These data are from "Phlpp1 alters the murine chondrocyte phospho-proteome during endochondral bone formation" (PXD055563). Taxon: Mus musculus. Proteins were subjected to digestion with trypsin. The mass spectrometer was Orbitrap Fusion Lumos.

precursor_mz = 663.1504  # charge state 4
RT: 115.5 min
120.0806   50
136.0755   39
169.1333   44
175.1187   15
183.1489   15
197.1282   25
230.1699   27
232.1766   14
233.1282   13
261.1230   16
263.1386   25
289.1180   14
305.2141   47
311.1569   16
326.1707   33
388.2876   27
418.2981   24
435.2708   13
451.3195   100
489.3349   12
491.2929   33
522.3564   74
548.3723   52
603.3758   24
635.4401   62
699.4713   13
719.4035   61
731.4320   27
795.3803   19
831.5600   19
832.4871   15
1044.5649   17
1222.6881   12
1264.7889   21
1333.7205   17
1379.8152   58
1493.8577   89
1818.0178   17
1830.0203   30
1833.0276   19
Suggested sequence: (+304.21)-WLDLK(+304.21)DNPLDPVLAK(+304.21) (confidence 0.99)
PTMs: a TMTpro tag on the N-terminus, a TMTpro tag on K5 and a TMTpro tag on K15; Theoretical neutral mass: 2648.5723 Da; Explained intensity: 55%; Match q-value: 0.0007; Protein match: Leucine-rich repeat-containing protein 59 (Lrrc59, Q922Q8); Location: 112-126; Taxon: Mus musculus; Residues the ladder does not order: L2-D3, P8-D10, P11-V12
Identified fragments: y1 at 451.3195, b7 at 1493.8577, y2 at 522.3564, y3 at 635.4401, b3 at 719.4035, b6 at 1379.8152, cleaved tag at 305.2141, int(PV-CO) at 169.1333, int(PLD) at 326.1707, b1 at 491.2929, int(PV) at 197.1282, b5 at 1264.7889, y5 at 831.5600, b4 at 832.4871